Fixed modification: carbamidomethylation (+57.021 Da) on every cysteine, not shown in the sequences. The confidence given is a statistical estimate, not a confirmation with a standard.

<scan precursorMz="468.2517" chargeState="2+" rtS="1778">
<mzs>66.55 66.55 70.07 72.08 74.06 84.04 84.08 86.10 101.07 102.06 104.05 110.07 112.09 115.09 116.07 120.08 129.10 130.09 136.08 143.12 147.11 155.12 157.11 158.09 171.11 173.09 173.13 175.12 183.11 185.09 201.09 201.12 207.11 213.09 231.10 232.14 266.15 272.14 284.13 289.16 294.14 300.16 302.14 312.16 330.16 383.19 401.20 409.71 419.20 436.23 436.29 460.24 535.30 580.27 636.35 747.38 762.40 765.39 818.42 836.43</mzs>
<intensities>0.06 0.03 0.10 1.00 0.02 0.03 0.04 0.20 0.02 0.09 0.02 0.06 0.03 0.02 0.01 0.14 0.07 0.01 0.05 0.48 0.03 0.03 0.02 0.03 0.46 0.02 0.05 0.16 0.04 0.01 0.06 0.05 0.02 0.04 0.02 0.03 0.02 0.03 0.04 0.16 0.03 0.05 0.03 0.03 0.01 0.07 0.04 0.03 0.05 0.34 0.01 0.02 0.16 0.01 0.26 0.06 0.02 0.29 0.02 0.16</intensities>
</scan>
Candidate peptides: {"VAETVFGGR": "99%"}
PTMs: none; Formula: C41H66N12O13; Monoisotopic mass: 934.4872 Da; Error: +1.7 ppm; Intensity explained: 82%; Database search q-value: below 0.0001; Protein match: Peptidase, M16 (Pitrilysin) family (MXAN_0792, Q1DE68); Residues: 307-315; Protein's organism: Myxococcus xanthus; Measured neutral mass: 934.489 Da; Order not fixed by the main ion series: none
Peak assignments: y1 +R (175.12), y2 +G (232.14), y3 +G (289.16), y4 +F (436.23), y5 +V (535.30), y6 +T (636.35), y7 +E (765.39), y8 +A (836.43), b2 +VA (171.11), b3 +E (300.16), b4 +T (401.20), y1-H2O (157.11), y1-NH3 (158.09), y3-NH3 (272.14), y4-NH3 (419.20), y7-H2O (747.38), y8-H2O (818.42), y8-H2O^2 (409.71), a2 (143.12), internal-AE-CO (173.09), internal-TV-CO (173.13), internal-TV-H2O (183.11), internal-AE (201.09), internal-TV (201.12), internal-ET-H2O (213.09), internal-ET (231.10), internal-AET-H2O (284.13), internal-AET (302.14), internal-ETV-H2O (312.16), internal-ETV (330.16), V immonium (72.08), T immonium (74.06), E-H2O immonium (84.04), E immonium (102.06), R-NH3 immonium (112.09), F immonium (120.08)

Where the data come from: Species of origin: Myxococcus xanthus DK 1622. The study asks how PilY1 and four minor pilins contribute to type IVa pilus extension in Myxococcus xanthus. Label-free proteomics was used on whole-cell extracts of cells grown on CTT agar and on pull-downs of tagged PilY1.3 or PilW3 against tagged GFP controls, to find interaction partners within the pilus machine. The sample: strain: DK1622 derivative. Protein cleavage by trypsin. Mass spectrometer: Q Exactive.